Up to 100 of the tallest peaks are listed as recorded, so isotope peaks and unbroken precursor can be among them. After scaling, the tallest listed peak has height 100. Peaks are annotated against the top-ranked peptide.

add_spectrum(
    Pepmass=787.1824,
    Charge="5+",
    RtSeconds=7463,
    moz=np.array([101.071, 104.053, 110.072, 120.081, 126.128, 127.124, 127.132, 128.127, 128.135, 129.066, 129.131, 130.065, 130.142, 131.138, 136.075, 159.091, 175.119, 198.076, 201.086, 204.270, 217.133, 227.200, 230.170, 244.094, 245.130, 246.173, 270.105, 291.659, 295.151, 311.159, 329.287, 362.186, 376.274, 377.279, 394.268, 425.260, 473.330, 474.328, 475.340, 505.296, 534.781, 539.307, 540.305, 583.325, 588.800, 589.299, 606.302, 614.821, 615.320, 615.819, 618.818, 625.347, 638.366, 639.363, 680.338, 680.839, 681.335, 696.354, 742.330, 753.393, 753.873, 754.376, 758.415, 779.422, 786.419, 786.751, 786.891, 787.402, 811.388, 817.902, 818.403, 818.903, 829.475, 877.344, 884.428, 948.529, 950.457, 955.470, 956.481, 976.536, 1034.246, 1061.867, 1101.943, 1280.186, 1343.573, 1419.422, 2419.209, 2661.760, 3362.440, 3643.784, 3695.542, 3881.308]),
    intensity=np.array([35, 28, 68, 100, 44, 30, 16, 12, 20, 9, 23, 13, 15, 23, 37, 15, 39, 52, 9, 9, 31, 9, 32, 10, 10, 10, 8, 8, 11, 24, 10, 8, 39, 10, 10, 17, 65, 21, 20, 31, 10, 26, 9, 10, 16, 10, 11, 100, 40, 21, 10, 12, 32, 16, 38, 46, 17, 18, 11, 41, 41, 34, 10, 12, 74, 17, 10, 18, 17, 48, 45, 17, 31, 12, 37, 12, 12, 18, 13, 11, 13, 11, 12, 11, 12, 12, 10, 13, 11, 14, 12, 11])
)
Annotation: 101.071 is Imm-Q | 104.053 is Imm-M | 110.072 is Imm-H | 120.081 is Imm-F | 126.128 is reporter ion | 127.124 is reporter ion | 127.132 is reporter ion | 128.127 is reporter ion | 128.135 is reporter ion | 129.131 is reporter ion | 130.142 is reporter ion | 131.138 is reporter ion | 175.119 is y1 | 217.133 is int PF-28 | 230.170 is intact tag | 245.130 is int PF | 295.151 is y2-17 | 425.260 is y3 | 505.296 is b2 | 539.307 is y4 | 540.305 is y4 isotope | 606.302 is y10^2 | 614.821 is b8^2 | 615.320 is b8^2 isotope | 615.819 is b8^2 2nd isotope | 638.366 is y5 | 639.363 is y5 isotope | 680.338 is b9^2 | 680.839 is b9^2 isotope | 681.335 is b9^2 2nd isotope | 753.393 is y6 | 753.873 is b10^2 | 754.376 is b10^2 isotope | 817.902 is b11^2 | 818.403 is b11^2 isotope | 818.903 is b11^2 2nd isotope | 829.475 is b5 | 884.428 is y7 | 950.457 is b21^3 | 955.470 is y8 | 956.481 is y8 isotope | 976.536 is b6
Top candidate: [TMT6plex]-FQPLNFHDMFQPFFDMIHQAQQAMDVNLHR [0.99]
Formula: C176[13C]4H260N47[15N]O46S3
Explained intensity: 61%
Bond coverage: 16 of 29
Protein: Clusterin (CLU, P25473)
Measured neutral mass: 3930.876 Da

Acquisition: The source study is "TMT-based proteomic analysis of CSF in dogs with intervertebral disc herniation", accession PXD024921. Derived from Canis lupus familiaris. Digestion was done with trypsin. For these measurements the instrument was Q Exactive Plus.